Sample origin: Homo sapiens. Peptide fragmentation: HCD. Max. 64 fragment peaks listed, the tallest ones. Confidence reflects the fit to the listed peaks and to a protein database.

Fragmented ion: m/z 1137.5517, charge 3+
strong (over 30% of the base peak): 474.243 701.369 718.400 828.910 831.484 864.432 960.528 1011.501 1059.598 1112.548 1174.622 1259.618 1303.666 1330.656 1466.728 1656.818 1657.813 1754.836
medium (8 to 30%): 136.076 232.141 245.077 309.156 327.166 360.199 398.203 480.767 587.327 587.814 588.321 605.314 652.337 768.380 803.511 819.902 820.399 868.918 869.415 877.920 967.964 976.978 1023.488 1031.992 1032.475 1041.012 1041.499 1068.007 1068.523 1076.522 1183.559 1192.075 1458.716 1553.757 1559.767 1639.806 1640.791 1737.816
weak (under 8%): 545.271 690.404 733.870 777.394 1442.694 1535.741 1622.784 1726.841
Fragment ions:
Y immonium	136.076
y2	232.141
internal DE	245.077
internal PTQ-18	309.156
internal PTQ	327.166
y3	360.199
internal PTQA	398.203
y4	474.243
b8^2	480.767
internal PTQAF	545.271
y5	587.327
b10^2	587.814
b10^2 13C	588.321
b5	605.314
b11^2	652.337
a6	690.404
y6	701.369
b6	718.400
b12^2	733.870
b13-18^2	768.380
y14-18^2	819.902
y14-17^2	820.399
y14^2	828.910
b7	831.484
y7	864.432
b15-18^2	868.918
b15-17^2	869.415
b15^2	877.920
b8	960.528
b17-18^2	967.964
b17^2	976.978
y8	1011.501
b18-18^2	1031.992
b9	1059.598
b19-17^2	1068.007
b19^2	1076.522
y9	1112.548
b10	1174.622
b21-17^2	1192.075
y10	1259.618
b11	1303.666
y11	1330.656
y12	1458.716
b12	1466.728
b13-18	1535.741
b13	1553.757
y13	1559.767
b14-18	1622.784
b14	1640.791
y14	1656.818
y14 13C	1657.813
a15	1726.841
b15-17	1737.816
b15	1754.836
Sequence: (-17.03)-QHSRLIIEVDEYSSNPTQAFTFYNINQGR
Certainty: very strong, 99%
Molecular formula: C151H224N42O49; Intensity explained: 95%; Bond coverage: 23 of 28; From protein: Metallophosphoesterase domain-containing protein 1 (MPPED1, O15442); Residues: 39-67